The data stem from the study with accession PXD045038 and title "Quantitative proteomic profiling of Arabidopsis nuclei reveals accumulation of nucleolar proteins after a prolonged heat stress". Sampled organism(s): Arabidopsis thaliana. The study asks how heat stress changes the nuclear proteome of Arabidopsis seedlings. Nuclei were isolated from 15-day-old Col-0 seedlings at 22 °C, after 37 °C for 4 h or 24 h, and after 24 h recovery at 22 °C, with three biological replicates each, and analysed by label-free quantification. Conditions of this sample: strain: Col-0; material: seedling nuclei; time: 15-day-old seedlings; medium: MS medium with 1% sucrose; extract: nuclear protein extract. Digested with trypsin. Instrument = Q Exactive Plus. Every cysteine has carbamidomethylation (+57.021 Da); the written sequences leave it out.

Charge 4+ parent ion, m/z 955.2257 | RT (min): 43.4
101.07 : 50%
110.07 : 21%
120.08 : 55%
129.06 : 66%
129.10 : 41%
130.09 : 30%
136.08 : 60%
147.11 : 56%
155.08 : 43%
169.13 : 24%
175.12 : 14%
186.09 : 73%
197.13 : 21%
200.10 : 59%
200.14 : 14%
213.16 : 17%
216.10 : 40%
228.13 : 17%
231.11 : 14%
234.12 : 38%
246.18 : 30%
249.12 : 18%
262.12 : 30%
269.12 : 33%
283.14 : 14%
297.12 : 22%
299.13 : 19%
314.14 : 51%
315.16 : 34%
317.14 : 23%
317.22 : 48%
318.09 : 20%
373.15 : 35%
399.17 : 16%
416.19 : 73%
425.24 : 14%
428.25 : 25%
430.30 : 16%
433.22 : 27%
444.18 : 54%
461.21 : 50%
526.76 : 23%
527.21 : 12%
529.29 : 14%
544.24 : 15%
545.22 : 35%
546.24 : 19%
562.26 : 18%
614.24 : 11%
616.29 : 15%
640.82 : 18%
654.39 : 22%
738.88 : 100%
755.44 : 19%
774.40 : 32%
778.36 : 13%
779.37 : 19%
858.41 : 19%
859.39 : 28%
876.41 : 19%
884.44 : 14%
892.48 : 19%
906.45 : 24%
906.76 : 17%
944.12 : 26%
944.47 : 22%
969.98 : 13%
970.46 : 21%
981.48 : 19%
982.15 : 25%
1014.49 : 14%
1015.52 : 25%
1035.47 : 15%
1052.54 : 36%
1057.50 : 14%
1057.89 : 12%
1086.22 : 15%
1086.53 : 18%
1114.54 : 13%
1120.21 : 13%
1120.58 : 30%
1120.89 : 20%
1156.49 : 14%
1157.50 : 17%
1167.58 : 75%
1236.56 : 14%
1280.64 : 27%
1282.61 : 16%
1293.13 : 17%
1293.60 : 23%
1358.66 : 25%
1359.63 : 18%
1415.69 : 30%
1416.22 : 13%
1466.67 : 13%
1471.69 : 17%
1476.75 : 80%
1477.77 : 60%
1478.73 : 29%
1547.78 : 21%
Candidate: GAANFTSQVIIMNHPGQIGNGYAPVLDCHTSHIAVK, 99%
PTMs: only the fixed ones; Elemental formula: C167H261N49O50S2; Mass error: -2.4 ppm; Intensity explained: 68%; Bonds covered: 22 of 35; Precursor neutral mass: 3816.874 Da; Residues the ladder does not order: G1-A2, S7-V9, N13-I18, G19-N20, G21-Y22, P24-V25, S31-H32
Labelled peaks:
101.07: a(2)+
110.07: imm(H)
120.08: imm(F)
129.06: b(2)+
129.10: y(1)-H2O+
130.09: y(1)-NH3+
136.08: imm(Y)
147.11: y(1)+
155.08: int. PG
169.13: int. PV-CO
186.09: int. AN
197.13: int. PV
200.10: b(3)+
200.14: int. QV-CO
213.16: int. VI
216.10: int. SQ
228.13: int. QV
234.12: int. NF-CO
246.18: y(2)+
262.12: int. NF
283.14: int. PGQ
297.12: b(4)-NH3+
299.13: int. TSQ-H2O
314.14: b(4)+
315.16: int. SQV
317.14: int. TSQ
317.22: y(3)+
425.24: int. PVLD
428.25: int. SQVI
430.30: y(4)+
433.22: a(5)+
444.18: b(5)-NH3+
461.21: b(5)+
526.76: y(9)++
544.24: b(6)-H2O+
545.22: b(6)-NH3+
562.26: b(6)+
640.82: y(11)++
654.39: y(6)+
738.88: y(13)++
755.44: y(7)+
774.40: y(14)++
858.41: b(9)-H2O+
859.39: b(9)-NH3+
876.41: b(9)+
884.44: y(16)++
892.48: y(8)+
969.98: y(18)++
981.48: y(27)+++
1052.54: y(9)+
1086.22: y(30)+++
1167.58: y(10)+
1280.64: y(11)+
1293.13: y(24)++
1358.66: y(25)++
1476.75: y(13)+
1547.78: y(14)+